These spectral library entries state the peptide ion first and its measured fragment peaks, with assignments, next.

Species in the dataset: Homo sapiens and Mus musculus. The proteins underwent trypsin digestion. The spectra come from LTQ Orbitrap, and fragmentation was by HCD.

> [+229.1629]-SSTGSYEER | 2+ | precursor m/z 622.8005
(112.087;83) "imm. R-NH3"
(115.087;60)
(116.071;136)
(136.076;562) "imm. Y"
(154.061;61)
(158.092;263) "y1-NH3+"
(172.072;48)
(173.150;62)
(175.119;1000) "y1+"
(178.349;61)
(186.153;79)
(188.160;81)
(223.108;85) "int SY-CO"
(226.119;65)
(227.103;63)
(228.098;53)
(230.170;561) "whole tag"
(241.082;52) "int EE-H2O"
(244.129;36)
(251.103;47) "int SY"
(252.098;61)
(259.093;46) "int EE"
(265.118;45) "int YE-CO"
(269.124;172)
(286.151;52) "y2-H2O+"
(287.135;161) "y2-NH3+"
(289.207;129) "a1+"
(290.113;49)
(293.113;104) "int YE"
(304.162;802) "y2+"
(315.130;47)
(317.202;198) "b1+"
(376.240;84) "a2+"
(380.157;49)
(398.167;102)
(404.235;134) "b2+"
(433.204;46) "y3+"
(477.287;79) "a3+"
(487.272;35) "b3-H2O+"
(505.282;121) "b3+"
(561.229;39)
(562.304;315) "b4+"
(579.241;45) "y4-NH3+"
(596.267;57) "y4+"
(613.796;55) "parent-H2O++"
(631.325;229) "b5-H2O+"
(649.336;798) "b5+"
(683.299;48) "y5+"
(740.320;122) "y6+"
(766.393;60)
(784.404;318) "a6+"
(794.388;82) "b6-H2O+"
(812.399;299) "b6+"
(841.368;95) "y7+"
(913.446;151) "a7+"
(928.400;156) "y8+"
(941.441;275) "b7+"
(997.422;35)
(1015.431;184)
(1069.451;86)
(1072.458;115)
(1086.469;202)
(1087.469;372)
(1089.478;357)
Est. probability: 99%

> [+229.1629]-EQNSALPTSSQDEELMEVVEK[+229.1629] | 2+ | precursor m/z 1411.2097
(173.149;27)
(176.159;24)
(178.350;85)
(186.153;30)
(188.159;46)
(199.107;27) "int PT"
(230.170;552) "whole tag"
(245.076;21) "int DE"
(261.090;37) "int ME"
(268.129;31)
(331.218;114) "a1+"
(359.212;265) "b1+"
(374.119;42) "int DEE"
(376.239;20)
(376.275;368) "y1+"
(459.276;56) "a2+"
(483.219;20)
(487.271;188) "b2+"
(487.307;25) "y2-H2O+"
(501.230;36) "int PTSSQ"
(504.297;24)
(505.318;265) "y2+"
(556.293;24)
(573.318;99) "a3+"
(598.243;26)
(601.314;267) "b3+"
(604.386;240) "y3+"
(616.256;95) "int PTSSQD"
(660.351;252) "a4+"
(670.335;83) "b4-H2O+"
(688.346;635) "b4+"
(703.454;167) "y4+"
(713.377;43)
(714.362;57)
(727.288;27)
(729.371;27)
(731.388;372) "a5+"
(741.372;134) "b5-H2O+"
(742.364;69)
(745.299;42)
(758.390;22)
(759.383;1000) "b5+"
(814.485;31) "y5-H2O+"
(827.447;31)
(832.497;111) "y5+"
(844.471;208) "a6+"
(854.455;25) "b6-H2O+"
(855.443;55) "b6-NH3+"
(856.330;27)
(872.467;656) "b6+"
(874.341;77)
(959.429;22)
(963.537;106) "y6+"
(969.416;23)
(987.425;50)
(1070.566;42) "b8+"
(1076.620;63) "y7+"
(1157.599;22) "b9+"
(1205.664;31) "y8+"
(1334.705;44) "y9+"
(1450.733;23)
(1488.717;21)
(1949.953;20) "y15+"
(1950.953;43) "y15+ isotope"
Est. probability: 99%

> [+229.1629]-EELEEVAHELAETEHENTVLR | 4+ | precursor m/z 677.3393
(110.071;1000) "imm. H"
(120.081;75)
(136.076;63)
(158.092;56) "y1-NH3+"
(175.119;300) "y1+"
(178.346;92)
(181.108;48) "int AH-CO"
(201.087;48) "int AE"
(209.103;145) "int AH"
(215.139;93) "int EL-CO"
(221.103;48)
(230.170;291) "whole tag"
(239.113;117) "int HE-CO"
(243.134;52) "int EL"
(248.180;62)
(249.098;96) "int HE-H2O"
(267.108;251) "int HE"
(271.176;62) "y2-NH3+"
(288.203;66) "y2+"
(338.146;131) "int AHE"
(359.213;75) "b1+"
(362.182;85) "int HEL-H2O"
(376.276;178)
(380.193;50) "int HEL"
(387.271;55) "y3+"
(433.297;61)
(434.735;194) "y7++"
(451.229;58) "int AHEL"
(460.260;46) "a2+"
(473.328;45)
(488.255;244) "b2+"
(488.318;97) "y4+"
(562.355;67)
(569.801;68)
(583.797;200) "b8++"
(585.335;45) "y5-NH3+"
(586.339;64)
(601.339;278) "b3+"
(602.361;372) "y5+"
(634.321;58)
(648.318;443) "b9++"
(657.377;55)
(702.387;68) "a4+"
(704.861;174) "b10++"
(713.393;68) "y6-H2O+"
(730.381;505) "b4+"
(731.402;503) "y6+"
(740.379;141) "b11++"
(783.472;100)
(804.899;88) "b12++"
(810.363;46)
(831.430;165) "a5+"
(846.419;74) "b13-H2O++"
(859.424;971) "b5+"
(868.462;290) "y7+"
(930.497;72) "a6+"
(958.492;383) "b6+"
(997.505;117) "y8+"
(1029.529;541) "b7+"
(1098.551;153) "y9+"
(1227.593;83) "y10+"
(1298.630;151) "y11+"
(1411.714;108) "y12+"
(1540.754;73) "y13+"
Est. probability: 99%

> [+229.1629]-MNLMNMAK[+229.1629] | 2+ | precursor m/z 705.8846
(110.071;54)
(120.081;42)
(136.075;34)
(173.149;59)
(175.118;69)
(175.156;27)
(176.159;33)
(178.349;150)
(186.152;62)
(188.159;71)
(200.139;37) "int NL-CO"
(228.134;33) "int NL"
(229.166;21)
(230.170;1000) "whole tag"
(246.090;52) "int MN"
(246.156;29)
(248.180;57)
(315.259;18)
(333.215;156) "a1+"
(343.254;20)
(359.174;34) "int NLM"
(361.210;213) "b1+"
(376.275;301) "y1+"
(378.237;20)
(447.258;98) "a2+"
(447.312;202) "y2+"
(473.328;43)
(475.253;464) "b2+"
(476.237;32)
(560.342;239) "a3+"
(578.352;162) "y3+"
(588.337;303) "b3+"
(675.370;34) "y4-NH3+"
(691.382;54) "a4+"
(692.394;218) "y4+"
(696.951;43)
(697.372;85) "parent-NH3++"
(719.377;230) "b4+"
(736.402;23)
(788.399;23)
(805.424;67) "a5+"
(816.392;22) "b5-NH3+"
(823.435;197) "y5+"
(833.419;377) "b5+"
(834.407;50)
(936.463;64) "a6+"
(936.520;62) "y6+"
(946.501;20)
(964.459;166) "b6+"
(1007.503;19) "a7+"
(1018.472;20) "b7-NH3+"
(1033.535;24) "y7-NH3+"
(1035.495;93) "b7+"
(1050.562;130) "y7+"
(1053.507;44)
(1061.529;18)
(1181.601;81)
(1235.616;45)
(1236.611;49)
(1238.623;46)
(1252.642;130)
(1253.637;260)
(1255.647;160)
(1256.646;168)
Est. probability: 99%